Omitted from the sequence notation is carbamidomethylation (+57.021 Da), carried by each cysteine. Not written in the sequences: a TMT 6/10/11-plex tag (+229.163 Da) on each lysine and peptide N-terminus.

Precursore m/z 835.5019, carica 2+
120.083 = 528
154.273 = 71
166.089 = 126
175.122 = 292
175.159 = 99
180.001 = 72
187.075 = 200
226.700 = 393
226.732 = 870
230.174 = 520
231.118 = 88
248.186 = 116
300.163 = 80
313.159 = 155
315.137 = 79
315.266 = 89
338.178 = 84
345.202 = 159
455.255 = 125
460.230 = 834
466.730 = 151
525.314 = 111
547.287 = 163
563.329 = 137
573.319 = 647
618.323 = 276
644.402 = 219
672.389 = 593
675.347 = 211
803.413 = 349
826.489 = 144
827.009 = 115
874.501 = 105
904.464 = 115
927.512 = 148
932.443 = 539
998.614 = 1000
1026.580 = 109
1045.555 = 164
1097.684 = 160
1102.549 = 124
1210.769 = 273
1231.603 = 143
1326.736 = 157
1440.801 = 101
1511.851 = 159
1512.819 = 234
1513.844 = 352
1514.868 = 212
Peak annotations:
175.122: y1
230.174: intact tag
345.202: b1
460.230: b2
525.314: int. PTGVVA
573.319: b3
672.389: b4
826.489: precursor-18^2
927.512: b7
998.614: y10
1026.580: b8
1097.684: y11
1210.769: y12
Suggested sequence: DDLVPTGVVAVISR
Match probability: 99%
Formula: C71[13C]4H129N18[15N]O23; Explained intensity: 41%; Observed mass: 1668.989 Da
Likely co-fragmented peptide: EGMAGQELGEQFF, 2+, precursor 836.40. Ions: y1 166.089, y2 313.159, b3 547.287, b4 618.323, b5 675.347, b6 803.413, b7 932.443, b9 1102.549, b10 1231.603

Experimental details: This sample is of Arabidopsis thaliana origin. The peptides come from proteins digested with trypsin. MS2 spectra: HCD, acquired on Q Exactive.